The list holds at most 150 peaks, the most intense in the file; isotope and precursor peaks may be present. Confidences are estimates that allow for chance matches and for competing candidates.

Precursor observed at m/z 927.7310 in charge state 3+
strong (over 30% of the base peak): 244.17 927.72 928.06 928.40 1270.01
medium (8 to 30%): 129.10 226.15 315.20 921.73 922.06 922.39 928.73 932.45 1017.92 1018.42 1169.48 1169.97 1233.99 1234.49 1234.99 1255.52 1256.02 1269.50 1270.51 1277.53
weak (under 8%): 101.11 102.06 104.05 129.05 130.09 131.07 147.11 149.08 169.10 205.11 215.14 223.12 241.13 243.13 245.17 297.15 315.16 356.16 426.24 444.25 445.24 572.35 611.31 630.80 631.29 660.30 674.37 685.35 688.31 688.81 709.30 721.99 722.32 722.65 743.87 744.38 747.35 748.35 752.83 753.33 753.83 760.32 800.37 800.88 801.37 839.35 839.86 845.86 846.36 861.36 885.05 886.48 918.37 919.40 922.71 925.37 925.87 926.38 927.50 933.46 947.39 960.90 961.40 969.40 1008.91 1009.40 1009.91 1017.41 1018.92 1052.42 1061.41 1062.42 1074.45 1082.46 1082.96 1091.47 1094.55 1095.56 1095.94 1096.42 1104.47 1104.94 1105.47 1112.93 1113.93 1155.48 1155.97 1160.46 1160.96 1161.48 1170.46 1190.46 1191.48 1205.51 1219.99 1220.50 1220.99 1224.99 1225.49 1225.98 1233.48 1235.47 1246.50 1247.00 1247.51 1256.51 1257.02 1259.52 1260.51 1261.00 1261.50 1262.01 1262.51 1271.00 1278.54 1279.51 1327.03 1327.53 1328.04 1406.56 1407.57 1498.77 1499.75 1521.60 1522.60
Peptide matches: {"ELMEDSRTEADEDRGQGDSSEEAPK": "99%"}
Modifications: none
Elemental formula: C108H173N33O51S
Calculated monoisotopic mass: 2780.1679 Da
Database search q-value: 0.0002
Taxon: Homo sapiens
Neutral mass: 2780.171 Da
Peak labels: 101.11 (imm. K) | 102.06 (a_1) | 104.05 (imm. M) | 129.10 (y_1-H2O) | 130.09 (y_1-NH3) | 147.11 (y_1) | 169.10 (internal-AP) | 215.14 (a_2) | 226.15 (y_2-H2O) | 243.13 (b_2) | 244.17 (y_2) | 245.17 (y_2 M+1) | 315.20 (y_3) | 356.16 (b_3-H2O) | 426.24 (y_4-H2O) | 444.25 (y_4) | 630.80 (y_12++) | 631.29 (y_12++ M+1) | 688.31 (y_13++) | 688.81 (y_13++ M+1) | 747.35 (y_7) | 748.35 (y_7 M+1) | 752.83 (y_14++) | 753.33 (y_14++ M+1) | 753.83 (y_14++ M+2) | 839.35 (b_14++) | 839.86 (b_14++ M+1) | 845.86 (y_16++) | 846.36 (y_16++ M+1) | 861.36 (b_7) | 919.40 (y_9) | 921.73 (precursor-H2O+++) | 922.06 (precursor-H2O+++ M+1) | 922.39 (precursor-H2O+++ M+2) | 927.72 (precursor+++) | 928.06 (precursor+++ M+1) | 928.40 (precursor+++ M+2) | 928.73 (precursor+++ M+3) | 960.90 (y_18++) | 961.40 (y_18++ M+1) | 1008.91 (b_18-H2O++) | 1009.40 (b_18-NH3++) | 1009.91 (b_18-NH3++ M+1) | 1017.92 (b_18++) | 1018.42 (b_18++ M+1) | 1018.92 (b_18++ M+2) | 1052.42 (b_19-H2O++) | 1061.41 (b_19++) | 1074.45 (b_9-NH3) | 1082.46 (y_20++) | 1082.96 (y_20++ M+1) | 1091.47 (b_9) | 1095.94 (b_20-H2O++) | 1096.42 (b_20-NH3++) | 1104.47 (y_11) | 1104.94 (b_20++) | 1105.47 (y_11 M+1) | 1160.46 (b_21-H2O++) | 1160.96 (b_21-H2O++ M+1) | 1169.48 (b_21++) | 1224.99 (b_22-H2O++) | 1225.49 (b_22-H2O++ M+1) | 1225.98 (b_22-H2O++ M+2) | 1233.99 (b_22++) | 1234.49 (b_22++ M+1) | 1234.99 (b_22++ M+2) | 1259.52 (b_11-H2O) | 1260.51 (b_11-NH3) | 1269.50 (b_23++) | 1270.01 (b_23++ M+1) | 1270.51 (b_23++ M+2) | 1271.00 (b_23++ M+3) | 1277.53 (b_11) | 1278.54 (b_11 M+1) | 1406.56 (b_12) | 1407.57 (b_12 M+1) | 1521.60 (b_13) | 1522.60 (b_13 M+1)

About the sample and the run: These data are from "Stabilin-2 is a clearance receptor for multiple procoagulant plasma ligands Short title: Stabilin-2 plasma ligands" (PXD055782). Species of origin: Homo sapiens. Sample conditions: material: cultured cells incubated with human plasma; treatment: human plasma and biotin (TurboID proximity labeling); extract: streptavidin pull-down of biotinylated proteins. For digestion, trypsin was used. Instrument: Q Exactive; fragmentation: HCD.